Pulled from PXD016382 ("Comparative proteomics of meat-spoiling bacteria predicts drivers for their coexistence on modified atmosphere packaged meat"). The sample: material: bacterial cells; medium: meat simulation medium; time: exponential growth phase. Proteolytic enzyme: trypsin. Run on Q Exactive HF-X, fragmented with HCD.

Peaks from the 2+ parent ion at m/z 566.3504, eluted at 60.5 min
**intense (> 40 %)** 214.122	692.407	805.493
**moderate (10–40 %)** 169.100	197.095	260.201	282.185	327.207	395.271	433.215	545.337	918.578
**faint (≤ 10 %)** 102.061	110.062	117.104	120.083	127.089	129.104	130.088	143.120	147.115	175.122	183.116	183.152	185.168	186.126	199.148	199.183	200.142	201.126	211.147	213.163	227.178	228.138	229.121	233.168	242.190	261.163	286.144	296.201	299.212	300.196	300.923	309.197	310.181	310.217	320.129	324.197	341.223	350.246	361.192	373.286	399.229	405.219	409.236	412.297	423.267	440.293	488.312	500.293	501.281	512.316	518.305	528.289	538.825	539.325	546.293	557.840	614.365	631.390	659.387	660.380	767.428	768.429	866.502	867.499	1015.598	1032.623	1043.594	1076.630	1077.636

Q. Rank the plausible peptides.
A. VNLLFGDIIK
Confidence: almost certain, 99%

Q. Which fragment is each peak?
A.
mz,ion
120.083,F immonium
129.104,y1-H2O
130.088,y1-NH3
147.115,y1
186.126,a2
197.095,b2-NH3
199.183,internal LL-CO
200.142,internal NL-CO
201.126,internal DI-CO
214.122,b2
227.178,internal LL
228.138,internal NL
229.121,internal DI
233.168,internal LF-CO
242.190,y2-H2O
260.201,y2
261.163,internal LF
286.144,internal GDI
299.212,a3
309.197,b3-H2O
310.181,b3-NH3
320.129,internal FGD
327.207,b3
341.223,internal NLL
373.286,y3
399.229,internal GDII
412.297,a4
423.267,b4-NH3
433.215,internal LFGD
440.293,b4
488.312,y4
545.337,y5
557.840,precursor-NH3++
692.407,y6
805.493,y7
918.578,y8
1015.598,y9-NH3
1032.623,y9

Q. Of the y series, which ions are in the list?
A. y1, y2, y3, y4, y5, y6, y7, y8 and y9.